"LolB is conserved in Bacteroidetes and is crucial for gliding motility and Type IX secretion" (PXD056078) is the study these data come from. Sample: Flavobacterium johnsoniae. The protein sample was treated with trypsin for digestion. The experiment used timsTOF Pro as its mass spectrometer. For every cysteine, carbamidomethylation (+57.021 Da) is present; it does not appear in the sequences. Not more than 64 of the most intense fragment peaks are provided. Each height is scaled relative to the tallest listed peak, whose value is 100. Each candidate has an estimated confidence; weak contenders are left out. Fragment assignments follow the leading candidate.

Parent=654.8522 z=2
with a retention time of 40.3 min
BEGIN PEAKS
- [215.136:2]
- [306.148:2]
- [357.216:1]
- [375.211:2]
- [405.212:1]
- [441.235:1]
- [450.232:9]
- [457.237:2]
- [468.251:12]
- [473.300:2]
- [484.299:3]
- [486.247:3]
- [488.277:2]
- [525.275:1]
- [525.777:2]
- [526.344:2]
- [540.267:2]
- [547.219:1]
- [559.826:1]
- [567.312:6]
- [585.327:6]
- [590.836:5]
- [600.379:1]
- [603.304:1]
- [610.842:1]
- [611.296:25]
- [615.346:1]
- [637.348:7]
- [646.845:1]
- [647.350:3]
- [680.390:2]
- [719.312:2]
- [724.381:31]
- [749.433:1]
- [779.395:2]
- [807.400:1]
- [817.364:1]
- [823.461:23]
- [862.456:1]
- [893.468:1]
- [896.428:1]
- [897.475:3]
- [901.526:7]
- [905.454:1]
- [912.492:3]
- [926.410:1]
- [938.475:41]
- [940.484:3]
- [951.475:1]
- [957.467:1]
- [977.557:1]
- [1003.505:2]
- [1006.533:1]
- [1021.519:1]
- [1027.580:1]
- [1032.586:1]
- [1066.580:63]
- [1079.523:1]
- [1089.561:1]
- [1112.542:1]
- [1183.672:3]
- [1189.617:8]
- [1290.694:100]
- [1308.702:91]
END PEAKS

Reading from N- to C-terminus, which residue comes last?
R, that is, arginine.

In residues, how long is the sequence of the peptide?
10 residues.

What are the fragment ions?
215.14 a2; 357.22 int IKD; 468.25 b4-H2O; 486.25 b4; 525.28 y8-NH3 2+; 567.31 b5-H2O; 585.33 b5; 611.30 y4; 680.39 b6-H2O; 724.38 y5; 823.46 y6; 938.48 y7; 1003.51 b8-H2O; 1021.52 b8; 1066.58 y8; 1308.70 precursor

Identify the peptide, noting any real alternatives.
#1 EIKDVLCYLR - almost certain, 99%

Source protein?
DNA 3'-5' helicase (SAMN05444388_11062, A0A1M5SN30), residues 393 to 402 (other genes whose proteins hold it: 1).